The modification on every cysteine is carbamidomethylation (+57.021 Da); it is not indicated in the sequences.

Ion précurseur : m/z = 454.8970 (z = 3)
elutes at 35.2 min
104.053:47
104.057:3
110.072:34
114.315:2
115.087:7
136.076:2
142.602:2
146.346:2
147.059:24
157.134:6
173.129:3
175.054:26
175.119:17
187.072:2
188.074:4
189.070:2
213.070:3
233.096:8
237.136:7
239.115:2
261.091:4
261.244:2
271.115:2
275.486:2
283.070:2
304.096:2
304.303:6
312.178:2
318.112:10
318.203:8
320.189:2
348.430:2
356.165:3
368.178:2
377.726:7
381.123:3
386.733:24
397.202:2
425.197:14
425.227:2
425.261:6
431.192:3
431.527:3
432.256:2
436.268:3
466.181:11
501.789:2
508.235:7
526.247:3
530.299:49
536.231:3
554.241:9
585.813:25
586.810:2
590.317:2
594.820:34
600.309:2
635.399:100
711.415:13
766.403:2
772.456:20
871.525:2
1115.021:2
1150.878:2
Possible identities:
#1 (+43.01)-MEGMVHPILHR | 99%
Modifications: carbamylation on the N-terminus; Error: -0.3 ppm; Matched intensity: 76%; Protein match: AT-rich interactive domain-containing protein 5B (ARID5B, Q14865); Protein positions: 989-999; Protein's organism: Homo sapiens; Order not fixed by the main ion series: P7-I8
Assigned peaks: Imm-M (104.053) | Imm-H (110.072) | a(1) (147.059) | b(1) (175.054) | y(1) (175.119) | EG internal (187.072) | GM internal (189.070) | VH internal (237.136) | b(2) (304.096) | y(2) (312.178) | EGM internal (318.112) | y(5)++ (318.203) | MVH internal (368.178) | y(6)++ (386.733) | GMVH internal (425.197) | y(3) (425.261) | y(7)++ (436.268) | y(8)++ (501.789) | y(9)++ (530.299) | y(10)-H2O++ (585.813) | y(10)++ (594.820) | y(5) (635.399) | y(6) (772.456) | y(7) (871.525)

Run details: Species sampled: Homo sapiens. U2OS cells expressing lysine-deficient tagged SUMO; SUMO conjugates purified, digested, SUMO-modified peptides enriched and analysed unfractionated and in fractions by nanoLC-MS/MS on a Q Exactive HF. Sample conditions: strain: U2OS; material: cells; method: Q Exactive HF; fraction: F5. Proteolysis: trypsin. The data were collected using HCD fragmentation.